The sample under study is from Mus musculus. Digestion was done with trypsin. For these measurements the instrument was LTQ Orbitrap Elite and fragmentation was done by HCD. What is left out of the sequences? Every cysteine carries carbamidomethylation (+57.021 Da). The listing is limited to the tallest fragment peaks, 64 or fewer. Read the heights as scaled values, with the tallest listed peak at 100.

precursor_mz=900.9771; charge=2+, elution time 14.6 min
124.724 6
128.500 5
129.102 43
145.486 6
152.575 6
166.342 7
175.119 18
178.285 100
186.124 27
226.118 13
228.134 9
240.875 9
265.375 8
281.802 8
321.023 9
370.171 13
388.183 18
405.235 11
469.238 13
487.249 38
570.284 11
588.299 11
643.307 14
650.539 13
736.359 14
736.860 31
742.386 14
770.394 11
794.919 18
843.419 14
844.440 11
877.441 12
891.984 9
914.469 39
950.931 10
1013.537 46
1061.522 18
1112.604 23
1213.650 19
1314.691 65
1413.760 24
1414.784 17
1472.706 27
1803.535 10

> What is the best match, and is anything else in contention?
DSGKVTTVVATVGQGPER
ID confidence: 0.99
Could also be: nothing close

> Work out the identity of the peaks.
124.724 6 unassigned
128.500 5 unassigned
129.102 43 unassigned
145.486 6 unassigned
152.575 6 unassigned
166.342 7 unassigned
175.119 18 y1+
178.285 100 unassigned
186.124 27 int. GK
226.118 13 unassigned
228.134 9 unassigned
240.875 9 unassigned
265.375 8 unassigned
281.802 8 unassigned
321.023 9 unassigned
370.171 13 b4-H2O+
388.183 18 b4+
405.235 11 unassigned
469.238 13 b5-H2O+
487.249 38 b5+
570.284 11 b6-H2O+
588.299 11 b6+
643.307 14 y6+
650.539 13 unassigned
736.359 14 unassigned
736.860 31 unassigned
742.386 14 y7+
770.394 11 b8-H2O+
794.919 18 unassigned
843.419 14 y8+
844.440 11 unassigned
877.441 12 unassigned
891.984 9 unassigned
914.469 39 y9+
950.931 10 unassigned
1013.537 46 y10+
1061.522 18 unassigned
1112.604 23 y11+
1213.650 19 y12+
1314.691 65 y13+
1413.760 24 y14+
1414.784 17 unassigned
1472.706 27 unassigned
1803.535 10 unassigned

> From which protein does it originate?
Glycogen synthase kinase-3 alpha (Gsk3a, Q2NL51), residues 96 to 113.

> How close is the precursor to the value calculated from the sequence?
The error is +1.1 ppm, given a calculated m/z of 900.9761.